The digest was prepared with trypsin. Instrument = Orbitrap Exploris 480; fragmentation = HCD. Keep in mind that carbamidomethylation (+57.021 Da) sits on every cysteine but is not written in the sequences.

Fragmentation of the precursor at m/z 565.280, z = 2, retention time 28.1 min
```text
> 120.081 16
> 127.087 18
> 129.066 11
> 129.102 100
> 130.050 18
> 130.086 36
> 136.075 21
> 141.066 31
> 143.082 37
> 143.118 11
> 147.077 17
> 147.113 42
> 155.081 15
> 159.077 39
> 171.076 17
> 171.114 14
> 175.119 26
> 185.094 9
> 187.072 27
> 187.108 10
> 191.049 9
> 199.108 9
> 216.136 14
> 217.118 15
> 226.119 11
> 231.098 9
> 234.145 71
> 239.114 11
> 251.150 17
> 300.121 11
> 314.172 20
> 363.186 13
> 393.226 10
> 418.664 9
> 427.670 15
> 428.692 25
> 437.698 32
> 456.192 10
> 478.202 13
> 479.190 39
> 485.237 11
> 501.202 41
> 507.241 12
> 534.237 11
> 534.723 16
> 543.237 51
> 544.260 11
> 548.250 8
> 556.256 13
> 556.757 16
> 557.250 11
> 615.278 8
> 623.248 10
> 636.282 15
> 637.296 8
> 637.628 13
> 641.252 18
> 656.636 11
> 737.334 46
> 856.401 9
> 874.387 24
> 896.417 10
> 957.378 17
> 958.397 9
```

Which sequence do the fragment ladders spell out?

Precursor m/z = 565.280, charge = 2+, neutral mass = 1128.545 Da.

y ions in order from the C-terminus, measured from water plus a proton (19.018):
y1 147.113: +128.095 = K
y2 234.145: +87.032 = S
y ion 507.241: +273.096 = a gap that fits C(+57.02) + L/I, or S + W (order open)
y ion 636.282: +129.041 = E
y ion 737.334: +101.052 = T
y ion 874.387: +137.053 = H
Subtracting the last y ion from MH+: 255.17 = a gap that fits R + V (order open)

We read the b series from the N-terminus, starting from a proton (1.007):
b ion 143.082: +142.075 = a mass that would fit A + A
b ion 393.226: +250.144 = a gap that fits H + L/I (order open)
b ion 896.417: +503.191 = a stretch that the mass alone does not identify
Step from the final b ion to the whole peptide (MH+ - H2O): 215.13 = a gap that fits K + S (order open)

Given the precursor mass, the b ion at 143.082 and the y ion at 874.387 break bonds that are 113.09 apart: L/I

Result: [gap 142.075]LHTE[gap 273.096]SK, incomplete where a mass is shown. Read L as L or I.

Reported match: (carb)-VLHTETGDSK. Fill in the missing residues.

(carb)-V weighs 142.074, for the gap of 142.075.
TGD weighs 273.096, for the gap of 273.096.
The whole peptide comes to 1128.541 Da, against 1128.545 measured.

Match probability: 0.90
Annotated peaks:
y1: 147.113
y2: 234.145
y5: 507.241
y6: 636.282
y7: 737.334
y8: 874.387
y8++: 437.698
b1: 143.082
b3: 393.226
b8: 896.417
y1-H2O: 129.102
y1-NH3: 130.086
y2-H2O: 216.136
y2-NH3: 217.118
y8-H2O++: 428.692
y9-H2O++: 485.237
precursor-NH3++: 556.757